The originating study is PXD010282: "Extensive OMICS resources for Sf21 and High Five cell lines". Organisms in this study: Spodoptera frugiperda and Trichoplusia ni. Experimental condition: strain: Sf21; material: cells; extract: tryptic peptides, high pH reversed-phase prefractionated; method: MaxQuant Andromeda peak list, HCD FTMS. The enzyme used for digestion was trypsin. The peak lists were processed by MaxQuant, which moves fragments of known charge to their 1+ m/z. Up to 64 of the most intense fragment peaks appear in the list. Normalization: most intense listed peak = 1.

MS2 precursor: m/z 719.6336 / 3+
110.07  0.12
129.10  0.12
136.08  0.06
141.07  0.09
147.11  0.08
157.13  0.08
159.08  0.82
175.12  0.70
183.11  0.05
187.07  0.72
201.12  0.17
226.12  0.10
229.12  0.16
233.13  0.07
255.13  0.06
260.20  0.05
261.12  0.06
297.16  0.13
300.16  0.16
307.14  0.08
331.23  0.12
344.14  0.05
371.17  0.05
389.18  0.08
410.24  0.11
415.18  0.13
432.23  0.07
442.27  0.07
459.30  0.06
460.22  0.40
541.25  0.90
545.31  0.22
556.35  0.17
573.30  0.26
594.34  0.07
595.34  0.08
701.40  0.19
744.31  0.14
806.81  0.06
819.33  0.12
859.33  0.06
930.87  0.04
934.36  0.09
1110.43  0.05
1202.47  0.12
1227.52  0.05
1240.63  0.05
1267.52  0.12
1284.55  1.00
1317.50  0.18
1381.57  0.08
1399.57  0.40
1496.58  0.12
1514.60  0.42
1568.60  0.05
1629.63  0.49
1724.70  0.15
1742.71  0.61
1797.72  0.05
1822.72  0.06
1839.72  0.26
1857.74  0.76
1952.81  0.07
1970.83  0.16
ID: DALDLDDDGHRDYDHNDR, probability 99%
PTMs: none
Formula: C86H125N29O37
Theoretical neutral mass: 2155.8791 Da
Bonds covered: 11 of 17
Measured neutral mass: 2155.879 Da
Order not fixed by the main ion series: D1-A2, H10-R11, D12-D14, H15-D17
Fragment annotation:
H immonium 110.07
Y immonium 136.08
a2 159.08
y1 175.12
b2 187.07
int(LD-CO) 201.12
int(LD) 229.12
b3 300.16
int(DLD) 344.14
b4 415.18
y4 541.25
y13-NH3++ 806.81
y7 934.36
y9 1227.52
y10-NH3 1267.52
y10 1284.55
y11-H2O 1381.57
y11 1399.57
y12-H2O 1496.58
y12 1514.60
y13 1629.63
y14-H2O 1724.70
y14 1742.71
y15-H2O 1839.72
y15 1857.74
y16-H2O 1952.81
y16 1970.83